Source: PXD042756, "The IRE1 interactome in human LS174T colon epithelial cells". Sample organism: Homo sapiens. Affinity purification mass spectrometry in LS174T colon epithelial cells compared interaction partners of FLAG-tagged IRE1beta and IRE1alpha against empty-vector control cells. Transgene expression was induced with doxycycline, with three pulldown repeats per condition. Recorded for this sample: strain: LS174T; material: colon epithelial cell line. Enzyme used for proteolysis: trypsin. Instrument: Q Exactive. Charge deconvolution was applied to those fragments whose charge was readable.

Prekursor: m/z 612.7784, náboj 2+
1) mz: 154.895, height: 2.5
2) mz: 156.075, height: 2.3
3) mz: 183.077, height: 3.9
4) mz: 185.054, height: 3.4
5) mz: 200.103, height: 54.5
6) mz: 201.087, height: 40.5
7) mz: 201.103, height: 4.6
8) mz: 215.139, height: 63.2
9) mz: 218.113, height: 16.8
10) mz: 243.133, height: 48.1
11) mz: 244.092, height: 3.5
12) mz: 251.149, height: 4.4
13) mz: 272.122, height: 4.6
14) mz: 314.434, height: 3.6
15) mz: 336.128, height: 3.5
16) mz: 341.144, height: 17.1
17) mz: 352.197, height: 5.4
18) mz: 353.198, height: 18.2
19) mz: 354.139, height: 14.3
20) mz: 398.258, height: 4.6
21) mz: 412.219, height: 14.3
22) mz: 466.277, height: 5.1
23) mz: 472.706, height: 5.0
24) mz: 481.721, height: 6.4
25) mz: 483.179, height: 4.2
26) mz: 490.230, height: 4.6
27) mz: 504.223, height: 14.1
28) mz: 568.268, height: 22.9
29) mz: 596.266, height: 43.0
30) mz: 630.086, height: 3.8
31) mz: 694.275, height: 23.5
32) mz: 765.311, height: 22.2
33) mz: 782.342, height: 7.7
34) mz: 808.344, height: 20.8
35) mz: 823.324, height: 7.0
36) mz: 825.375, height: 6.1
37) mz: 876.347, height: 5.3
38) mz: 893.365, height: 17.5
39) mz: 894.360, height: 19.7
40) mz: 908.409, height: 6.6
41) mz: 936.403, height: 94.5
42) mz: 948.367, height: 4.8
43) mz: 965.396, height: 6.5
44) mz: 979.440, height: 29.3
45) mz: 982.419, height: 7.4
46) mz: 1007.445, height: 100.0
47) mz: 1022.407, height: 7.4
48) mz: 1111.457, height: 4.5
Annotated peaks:
  218.113 y2 +QA
  982.419 y9
  1111.457 y10 +E
  243.133 b2 +LE
  596.266 b5 +SEH
  808.344 b7 +PD
  936.403 b8 +Q
  1007.445 b9 +A
  504.223 b9++
  200.103 y2-H2O
  201.087 y2-NH3
  272.122 y3-NH3
  965.396 y9-NH3
  215.139 a2
  568.268 a5
  908.409 a8
  979.440 a9
  244.092 int. DQ
  336.128 int. SEH-H2O
  341.144 int. PDQ
  354.139 int. SEH
  483.179 int. ESEH
Peptide: LESEHPDQAQA, probability 99%
PTMs: none; Molecular formula: C50H77N15O21; Theoretical neutral mass: 1223.5418 Da; Intensity explained: 74%; Protein: Spectrin beta chain, non-erythrocytic 1 (SPTBN1, Q01082); Protein positions: 1022-1032; Neutral mass: 1223.542 Da; Cleavage: one end was not made by the enzyme; Order not fixed by the main ion series: S3-H5, P6-D7, Q10-A11